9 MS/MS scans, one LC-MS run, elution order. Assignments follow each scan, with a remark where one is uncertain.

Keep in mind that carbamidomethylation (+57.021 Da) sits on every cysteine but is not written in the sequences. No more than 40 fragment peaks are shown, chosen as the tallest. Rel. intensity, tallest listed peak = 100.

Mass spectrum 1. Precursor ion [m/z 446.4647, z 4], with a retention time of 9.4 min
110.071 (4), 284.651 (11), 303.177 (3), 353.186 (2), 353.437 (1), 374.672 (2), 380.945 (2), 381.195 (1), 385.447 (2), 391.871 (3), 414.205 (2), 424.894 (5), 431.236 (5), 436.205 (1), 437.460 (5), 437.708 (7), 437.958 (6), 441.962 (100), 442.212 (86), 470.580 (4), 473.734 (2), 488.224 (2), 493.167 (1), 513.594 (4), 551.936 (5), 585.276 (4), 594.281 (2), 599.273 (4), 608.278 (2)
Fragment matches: 303.177 y3, 431.236 y4, 284.651 y5++, 473.734 y9++, 391.871 y11+++, 424.894 y12+++, 470.580 y13+++, 353.186 y13++++, 513.594 y14+++, 385.447 y14++++, 551.936 y15+++, 608.278 b11++, 414.205 y4-NH3, 493.167 b4-H2O, 374.672 b6-H2O++, 599.273 b11-H2O++, 441.962 prec-H2O++++, 442.212 prec-NH3++++, 110.071 H immonium, 353.437 y13++++ iso1
Match: EDEHVRAPSGHHQAGR (0.99)

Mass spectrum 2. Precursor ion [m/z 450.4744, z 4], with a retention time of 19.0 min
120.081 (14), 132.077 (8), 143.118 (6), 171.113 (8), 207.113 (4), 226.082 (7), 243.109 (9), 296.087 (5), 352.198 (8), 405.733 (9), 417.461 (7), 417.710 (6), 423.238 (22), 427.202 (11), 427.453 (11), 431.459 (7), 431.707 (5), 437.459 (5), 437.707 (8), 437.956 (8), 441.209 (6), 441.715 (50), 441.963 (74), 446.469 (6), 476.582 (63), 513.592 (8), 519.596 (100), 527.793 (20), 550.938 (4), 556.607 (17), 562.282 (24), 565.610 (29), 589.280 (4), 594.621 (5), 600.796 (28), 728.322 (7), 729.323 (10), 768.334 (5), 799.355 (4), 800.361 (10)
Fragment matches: 405.733 y7++, 527.793 y9++, 352.198 y9+++, 423.238 y11+++, 476.582 y12+++, 519.596 y13+++, 562.282 y14+++, 243.109 b2, 226.082 b2-NH3, 120.081 F immonium
Match: NQECGRPFPRPTSPR (0.90)

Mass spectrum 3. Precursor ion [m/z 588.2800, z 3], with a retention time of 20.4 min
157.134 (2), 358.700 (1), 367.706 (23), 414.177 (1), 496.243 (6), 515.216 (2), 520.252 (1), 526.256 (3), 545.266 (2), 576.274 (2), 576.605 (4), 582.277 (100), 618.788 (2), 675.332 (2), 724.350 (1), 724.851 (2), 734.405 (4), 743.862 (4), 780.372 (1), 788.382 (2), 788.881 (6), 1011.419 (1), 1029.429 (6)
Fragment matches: 734.405 y7, 367.706 y7++, 618.788 y12++, 675.332 y13++, 743.862 y14++, 496.243 y14+++, 545.266 y15+++, 414.177 b3, 1029.429 b9, 515.216 b9++, 358.700 y7-H2O++, 1011.419 b9-H2O, 582.277 prec-H2O+++
Match: EFHLNESGDPSSKSTK (0.90)

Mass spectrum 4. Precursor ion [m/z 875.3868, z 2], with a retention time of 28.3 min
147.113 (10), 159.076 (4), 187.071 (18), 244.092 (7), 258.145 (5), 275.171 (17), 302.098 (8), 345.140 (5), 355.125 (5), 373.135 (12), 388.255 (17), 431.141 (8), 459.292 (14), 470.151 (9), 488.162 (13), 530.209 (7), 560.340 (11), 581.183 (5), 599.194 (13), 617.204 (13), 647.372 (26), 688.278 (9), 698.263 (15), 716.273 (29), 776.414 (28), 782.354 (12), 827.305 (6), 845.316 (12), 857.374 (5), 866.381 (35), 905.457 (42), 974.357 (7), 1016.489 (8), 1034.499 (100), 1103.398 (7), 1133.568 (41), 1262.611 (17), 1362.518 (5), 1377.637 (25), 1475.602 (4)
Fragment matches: 147.113 y1, 275.171 y2, 388.255 y3, 459.292 y4, 560.340 y5, 647.372 y6, 776.414 y7, 905.457 y8, 1034.499 y9, 1133.568 y10, 1262.611 y11, 1377.637 y12, 782.354 y14++, 187.071 b2, 244.092 b3, 373.135 b4, 488.162 b5, 617.204 b6, 716.273 b7, 845.316 b8, 974.357 b9, 1103.398 b10, 1362.518 b13, 1475.602 b14, 258.145 y2-NH3, 1016.489 y9-H2O, 355.125 b4-H2O, 470.151 b5-H2O, 599.194 b6-H2O, 698.263 b7-H2O, 827.305 b8-H2O, 159.076 a2, 345.140 a4, 688.278 a7, 866.381 prec-H2O++, 302.098 internal GED, 431.141 internal EGED
Match: GEGEDEVEEESTALQK (0.99)

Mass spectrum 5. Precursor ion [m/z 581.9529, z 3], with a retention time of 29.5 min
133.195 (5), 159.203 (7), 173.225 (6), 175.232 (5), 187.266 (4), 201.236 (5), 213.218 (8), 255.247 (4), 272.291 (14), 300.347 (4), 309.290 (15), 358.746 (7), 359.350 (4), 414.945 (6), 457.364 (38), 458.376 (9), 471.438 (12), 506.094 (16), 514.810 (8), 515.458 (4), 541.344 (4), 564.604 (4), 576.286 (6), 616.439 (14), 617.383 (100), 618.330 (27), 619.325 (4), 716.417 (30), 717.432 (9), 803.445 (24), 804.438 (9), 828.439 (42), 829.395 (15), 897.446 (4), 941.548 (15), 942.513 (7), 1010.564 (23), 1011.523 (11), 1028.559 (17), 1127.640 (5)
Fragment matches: 576.286 prec-NH3+++
Match: DSGRLSPDLSVCGQPR (0.60)

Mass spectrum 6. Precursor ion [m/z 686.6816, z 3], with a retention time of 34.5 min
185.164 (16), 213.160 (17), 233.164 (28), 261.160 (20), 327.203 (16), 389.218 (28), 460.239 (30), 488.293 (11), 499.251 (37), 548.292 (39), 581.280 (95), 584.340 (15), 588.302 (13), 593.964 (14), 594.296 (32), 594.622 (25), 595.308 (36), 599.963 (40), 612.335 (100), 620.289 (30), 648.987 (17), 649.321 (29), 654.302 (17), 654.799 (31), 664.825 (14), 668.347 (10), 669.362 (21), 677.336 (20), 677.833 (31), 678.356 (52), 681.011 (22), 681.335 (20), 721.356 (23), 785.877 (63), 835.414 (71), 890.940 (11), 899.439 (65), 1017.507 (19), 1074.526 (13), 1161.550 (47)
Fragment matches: 721.356 y11++, 785.877 y12++, 835.414 y13++, 899.439 y14++, 599.963 y14+++, 648.987 y15+++, 261.160 b2, 389.218 b3, 488.293 b4, 233.164 a2, 681.011 prec-NH3+++, 649.321 y15+++ iso1
Match: LFQVEIQPEEKHEEFR (0.90)

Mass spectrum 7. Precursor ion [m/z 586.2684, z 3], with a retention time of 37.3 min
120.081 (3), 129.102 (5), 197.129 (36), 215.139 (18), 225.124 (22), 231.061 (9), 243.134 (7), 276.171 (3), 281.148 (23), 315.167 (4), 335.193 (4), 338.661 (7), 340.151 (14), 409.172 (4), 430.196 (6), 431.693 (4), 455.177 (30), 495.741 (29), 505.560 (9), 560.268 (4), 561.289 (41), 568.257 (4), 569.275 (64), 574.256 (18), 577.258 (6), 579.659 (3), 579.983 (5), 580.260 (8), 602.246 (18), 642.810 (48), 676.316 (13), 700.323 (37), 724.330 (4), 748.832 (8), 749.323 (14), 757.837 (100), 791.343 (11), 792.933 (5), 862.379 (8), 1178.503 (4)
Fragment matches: 335.193 y3, 561.289 y5, 281.148 y5++, 676.316 y6, 338.661 y6++, 791.343 y7, 862.379 y8, 431.693 y8++, 495.741 y9++, 569.275 y10++, 642.810 y11++, 700.323 y12++, 757.837 y13++, 505.560 y13+++, 243.134 b2, 129.102 y1-H2O, 560.268 y10-H2O++, 748.832 y13-H2O++, 225.124 b2-H2O, 340.151 b3-H2O, 455.177 b4-H2O, 602.246 b5-H2O, 1178.503 b10-H2O, 215.139 a2, 580.260 prec-H2O+++, 231.061 internal DD, 276.171 internal FK, 315.167 internal KAD, 430.196 internal KADD, 120.081 F immonium
Match: EIDDFFKADDPESTK (0.99)

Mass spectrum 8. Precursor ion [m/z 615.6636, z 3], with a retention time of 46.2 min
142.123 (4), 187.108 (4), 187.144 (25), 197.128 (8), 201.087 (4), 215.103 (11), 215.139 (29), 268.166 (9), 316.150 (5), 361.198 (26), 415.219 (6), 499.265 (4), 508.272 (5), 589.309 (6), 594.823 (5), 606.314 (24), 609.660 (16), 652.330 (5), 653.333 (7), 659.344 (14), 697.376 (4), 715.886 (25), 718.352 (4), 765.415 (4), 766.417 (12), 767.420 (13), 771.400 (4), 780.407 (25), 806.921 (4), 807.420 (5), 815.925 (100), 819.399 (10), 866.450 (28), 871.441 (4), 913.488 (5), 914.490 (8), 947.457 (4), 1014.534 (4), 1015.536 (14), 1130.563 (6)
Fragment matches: 361.198 y2, 589.309 y4, 718.352 y5, 819.399 y6, 947.457 y7, 594.823 y9++, 659.344 y10++, 715.886 y11++, 780.407 y12++, 815.925 y13++, 866.450 y14++, 215.139 b2, 415.219 b4, 771.400 y12-H2O++, 806.921 y13-H2O++, 197.128 b2-H2O, 268.166 b3-H2O, 187.144 a2, 609.660 prec-H2O+++, 201.087 internal AE, 807.420 y13-H2O++ iso1
Match: LTAELEKLQTELDWR (0.99)

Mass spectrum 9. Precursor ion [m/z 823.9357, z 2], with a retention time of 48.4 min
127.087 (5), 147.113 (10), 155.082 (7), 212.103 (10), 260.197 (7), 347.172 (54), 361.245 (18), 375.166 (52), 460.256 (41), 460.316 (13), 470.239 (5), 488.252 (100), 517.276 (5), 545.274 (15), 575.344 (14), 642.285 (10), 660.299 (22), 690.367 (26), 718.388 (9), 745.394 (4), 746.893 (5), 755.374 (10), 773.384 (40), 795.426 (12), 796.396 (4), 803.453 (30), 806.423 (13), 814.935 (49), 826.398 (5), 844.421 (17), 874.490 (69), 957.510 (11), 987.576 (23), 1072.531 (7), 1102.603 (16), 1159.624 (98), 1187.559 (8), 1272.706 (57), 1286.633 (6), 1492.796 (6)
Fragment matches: 147.113 y1, 260.197 y2, 361.245 y3, 460.316 y4, 575.344 y5, 690.367 y6, 803.453 y7, 874.490 y8, 987.576 y9, 1102.603 y10, 1159.624 y11, 1272.706 y12, 718.388 y13++, 1492.796 y14, 746.893 y14++, 795.426 y15++, 155.082 b2, 212.103 b3, 375.166 b4, 488.252 b5, 545.274 b6, 660.299 b7, 773.384 b8, 844.421 b9, 957.510 b10, 1072.531 b11, 1187.559 b12, 1286.633 b13, 470.239 b5-H2O, 642.285 b7-H2O, 755.374 b8-H2O, 127.087 a2, 347.172 a4, 460.256 a5, 517.276 a6, 745.394 a8, 814.935 prec-H2O++
Match: GPGYLGDIAIDDVTLK (0.99)

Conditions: Sample conditions: run type: standard. The technique used to fragment the peptides was HCD. Material: synthetic peptides.